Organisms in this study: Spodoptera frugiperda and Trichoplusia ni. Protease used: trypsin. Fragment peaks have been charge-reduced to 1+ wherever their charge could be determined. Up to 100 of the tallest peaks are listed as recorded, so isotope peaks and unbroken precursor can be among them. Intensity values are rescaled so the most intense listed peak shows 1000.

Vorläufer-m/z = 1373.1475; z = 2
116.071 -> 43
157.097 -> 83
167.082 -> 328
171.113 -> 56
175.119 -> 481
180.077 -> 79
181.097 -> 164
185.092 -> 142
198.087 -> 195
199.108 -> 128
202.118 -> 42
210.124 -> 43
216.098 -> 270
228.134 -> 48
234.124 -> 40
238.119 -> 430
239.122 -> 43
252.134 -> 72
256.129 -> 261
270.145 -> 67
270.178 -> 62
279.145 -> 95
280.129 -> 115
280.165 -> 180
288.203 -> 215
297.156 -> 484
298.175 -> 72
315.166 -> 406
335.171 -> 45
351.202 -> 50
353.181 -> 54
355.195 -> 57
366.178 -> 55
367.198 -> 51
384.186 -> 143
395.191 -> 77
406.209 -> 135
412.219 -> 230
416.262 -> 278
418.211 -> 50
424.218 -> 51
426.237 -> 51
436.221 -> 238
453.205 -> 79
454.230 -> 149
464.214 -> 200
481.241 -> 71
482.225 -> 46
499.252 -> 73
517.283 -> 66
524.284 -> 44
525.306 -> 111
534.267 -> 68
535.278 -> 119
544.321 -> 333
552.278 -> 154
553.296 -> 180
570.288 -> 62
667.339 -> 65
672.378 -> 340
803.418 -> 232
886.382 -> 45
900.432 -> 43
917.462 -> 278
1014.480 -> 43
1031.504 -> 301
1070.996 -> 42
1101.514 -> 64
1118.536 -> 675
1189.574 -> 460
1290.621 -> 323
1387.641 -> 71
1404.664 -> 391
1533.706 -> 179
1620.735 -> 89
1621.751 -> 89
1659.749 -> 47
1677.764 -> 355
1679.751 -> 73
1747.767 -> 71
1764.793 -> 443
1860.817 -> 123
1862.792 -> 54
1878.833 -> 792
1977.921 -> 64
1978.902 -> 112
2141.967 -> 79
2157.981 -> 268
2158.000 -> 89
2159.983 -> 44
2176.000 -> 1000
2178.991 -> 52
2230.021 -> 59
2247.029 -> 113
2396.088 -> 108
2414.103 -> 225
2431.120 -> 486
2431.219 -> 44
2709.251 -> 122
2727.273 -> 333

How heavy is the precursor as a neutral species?
2744.280 Da = 2 × (m/z − 1.00728).

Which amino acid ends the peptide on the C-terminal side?
Arginine (R)

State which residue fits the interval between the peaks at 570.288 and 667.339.
Spacing 97.051 -> proline (P), residue mass 97.053.

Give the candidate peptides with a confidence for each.
* QSVPSAPTVNSGSENTASNNMQQQIR [0.99]

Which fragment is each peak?
157.097 internal-PS-28, 167.082 internal-PS-18, 171.113 internal-PT-28, 175.119 y1, 181.097 internal-PT-18, 185.092 internal-PS, 198.087 b2-18, 199.108 internal-PT, 216.098 b2, 238.119 internal-PSA-18, 239.122 internal-PSA-18+i, 252.134 internal-APT-18, 256.129 internal-PSA, 270.145 internal-APT, 280.165 internal-PTV-18, 288.203 y2, 297.156 b3-18, 298.175 internal-PTV, 315.166 b3, 353.181 internal-PSAP, 355.195 internal-VPSA, 395.191 b4-17, 412.219 b4, 416.262 y3, 454.230 internal-PSAPT, 481.241 b5-18, 482.225 b5-17, 499.252 b5, 544.321 y4, 552.278 b6-18, 553.296 internal-PSAPTV, 570.288 b6, 667.339 b7, 672.378 y5, 803.418 y6, 900.432 y7-17, 917.462 y7, 1014.480 y8-17, 1031.504 y8, 1101.514 y9-17, 1118.536 y9, 1189.574 y10, 1290.621 y11, 1387.641 y12-17, 1404.664 y12, 1533.706 y13, 1620.735 y14, 1621.751 y14+i, 1659.749 y15-18, 1677.764 y15, 1747.767 y16-17, 1764.793 y16, 1860.817 y17-18, 1878.833 y17, 2158.000 y20-18, 2176.000 y20, 2230.021 y21-17, 2247.029 y21, 2414.103 y23-17, 2431.120 y23

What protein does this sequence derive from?
BCL2-associated athanogene 6 (LOC118268583, A0A9R0D3S9, Spodoptera frugiperda), residues 81 to 106 (shared; other genes: 1).

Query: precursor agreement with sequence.
By calculation the m/z is 1373.1465, which means an error of +0.8 ppm.